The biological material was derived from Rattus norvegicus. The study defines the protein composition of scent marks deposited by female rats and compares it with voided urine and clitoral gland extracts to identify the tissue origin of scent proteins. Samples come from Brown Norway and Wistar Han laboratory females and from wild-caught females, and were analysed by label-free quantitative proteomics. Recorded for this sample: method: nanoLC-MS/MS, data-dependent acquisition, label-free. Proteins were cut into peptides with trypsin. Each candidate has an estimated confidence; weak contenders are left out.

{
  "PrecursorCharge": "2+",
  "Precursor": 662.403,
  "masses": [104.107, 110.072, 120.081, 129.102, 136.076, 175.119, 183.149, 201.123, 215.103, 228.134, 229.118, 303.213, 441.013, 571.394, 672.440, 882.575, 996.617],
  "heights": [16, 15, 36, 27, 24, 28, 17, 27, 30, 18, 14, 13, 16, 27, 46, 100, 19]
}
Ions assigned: y8 882.575, y6 672.440, b2 215.103, y1 175.119, int. DI-28 201.123, y5 571.394, y9 996.617, int. IN 228.134, int. DI 229.118
Interpretation: VDINPLTGIILR (prob. 99%)
Elemental formula: C60H106N16O17
Monoisotopic mass: 1322.7922 Da
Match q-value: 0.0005
From protein: Lysosome membrane protein 2 (Scarb2, P27615)
Protein positions: 367-378
Species: Rattus norvegicus
Termini: one end was not made by the enzyme